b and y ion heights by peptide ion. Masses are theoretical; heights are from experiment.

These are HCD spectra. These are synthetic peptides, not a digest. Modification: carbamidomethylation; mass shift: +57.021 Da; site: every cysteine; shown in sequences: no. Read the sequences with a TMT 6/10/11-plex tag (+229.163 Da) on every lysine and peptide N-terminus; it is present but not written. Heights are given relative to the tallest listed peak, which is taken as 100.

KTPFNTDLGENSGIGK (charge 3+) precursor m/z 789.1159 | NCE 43
  productMz:294.218; int:11; ann:b1^2
  productMz:344.742; int:29; ann:b2^2
  productMz:376.276; int:28; ann:y1
  productMz:393.268; int:2; ann:b3^2
  productMz:433.297; int:100; ann:y2
  productMz:466.802; int:16; ann:b4^2
  productMz:523.824; int:29; ann:b5^2
  productMz:546.381; int:17; ann:y3
  productMz:574.347; int:9; ann:b6^2
  productMz:587.428; int:27; ann:b1
  productMz:603.403; int:29; ann:y4
  productMz:631.861; int:95; ann:b7^2
  productMz:690.435; int:19; ann:y5
  productMz:716.914; int:9; ann:b9^2
  productMz:781.435; int:4; ann:b10^2
  productMz:804.478; int:10; ann:y6
  productMz:838.456; int:2; ann:b11^2
  productMz:932.597; int:2; ann:b4
  productMz:933.520; int:3; ann:y7
  productMz:990.542; int:9; ann:y8
  productMz:1046.640; int:3; ann:b5
  productMz:1103.626; int:3; ann:y9
  productMz:1262.714; int:5; ann:b7

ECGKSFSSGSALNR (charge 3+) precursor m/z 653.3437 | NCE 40
  productMz:175.119; int:100; ann:y1
  productMz:289.162; int:13; ann:y2
  productMz:359.213; int:40; ann:b1
  productMz:402.246; int:9; ann:y3
  productMz:467.265; int:15; ann:b4^2
  productMz:473.283; int:10; ann:y4
  productMz:510.781; int:21; ann:b5^2
  productMz:513.254; int:1; ann:y10^2
  productMz:519.243; int:14; ann:b2
  productMz:560.315; int:7; ann:y5
  productMz:576.265; int:8; ann:b3
  productMz:584.315; int:20; ann:b6^2
  productMz:617.337; int:18; ann:y6
  productMz:627.831; int:17; ann:b7^2
  productMz:671.347; int:14; ann:b8^2
  productMz:691.883; int:3; ann:y11^2
  productMz:699.858; int:31; ann:b9^2
  productMz:704.369; int:22; ann:y7
  productMz:720.394; int:13; ann:y12^2
  productMz:743.374; int:64; ann:b10^2
  productMz:778.893; int:32; ann:b11^2
  productMz:791.401; int:34; ann:y8
  productMz:800.409; int:21; ann:y13^2
  productMz:835.435; int:11; ann:b12^2
  productMz:892.456; int:28; ann:b13^2
  productMz:933.523; int:1; ann:b4
  productMz:938.469; int:19; ann:y9
  productMz:1020.555; int:2; ann:b5
  productMz:1025.501; int:31; ann:y10
  productMz:1485.741; int:3; ann:b10

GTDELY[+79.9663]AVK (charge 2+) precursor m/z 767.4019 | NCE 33
  productMz:287.192; int:12; ann:b1
  productMz:376.276; int:76; ann:y1
  productMz:388.239; int:13; ann:b2
  productMz:475.344; int:18; ann:y2
  productMz:503.266; int:100; ann:b3
  productMz:546.381; int:22; ann:y3
  productMz:632.309; int:28; ann:b4
  productMz:745.393; int:27; ann:b5
  productMz:789.411; int:17; ann:y4
  productMz:902.495; int:14; ann:y5
  productMz:988.423; int:15; ann:b6
  productMz:1031.538; int:9; ann:y6
  productMz:1059.460; int:15; ann:b7
  productMz:1146.565; int:7; ann:y7
  productMz:1158.528; int:22; ann:b8
  productMz:1247.612; int:3; ann:y8

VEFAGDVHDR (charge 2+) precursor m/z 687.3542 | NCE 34
  productMz:175.119; int:100; ann:y1
  productMz:290.146; int:9; ann:y2
  productMz:329.239; int:31; ann:b1
  productMz:427.205; int:7; ann:y3
  productMz:458.281; int:36; ann:b2
  productMz:526.273; int:89; ann:y4
  productMz:542.785; int:5; ann:b8^2
  productMz:600.298; int:7; ann:b9^2
  productMz:605.350; int:12; ann:b3
  productMz:641.300; int:1; ann:y5
  productMz:676.387; int:10; ann:b4
  productMz:698.322; int:5; ann:y6
  productMz:733.408; int:4; ann:b5
  productMz:769.359; int:7; ann:y7
  productMz:848.435; int:75; ann:b6
  productMz:916.427; int:16; ann:y8
  productMz:947.504; int:16; ann:b7
  productMz:1045.470; int:17; ann:y9
  productMz:1084.562; int:2; ann:b8
  productMz:1199.589; int:21; ann:b9

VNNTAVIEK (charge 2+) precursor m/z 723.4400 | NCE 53
  productMz:329.239; int:100; ann:b1
  productMz:376.276; int:68; ann:y1
  productMz:443.282; int:61; ann:b2
  productMz:505.318; int:33; ann:y2
  productMz:557.324; int:61; ann:b3
  productMz:618.402; int:22; ann:y3
  productMz:658.372; int:58; ann:b4
  productMz:717.471; int:10; ann:y4
  productMz:729.409; int:53; ann:b5
  productMz:828.478; int:9; ann:b6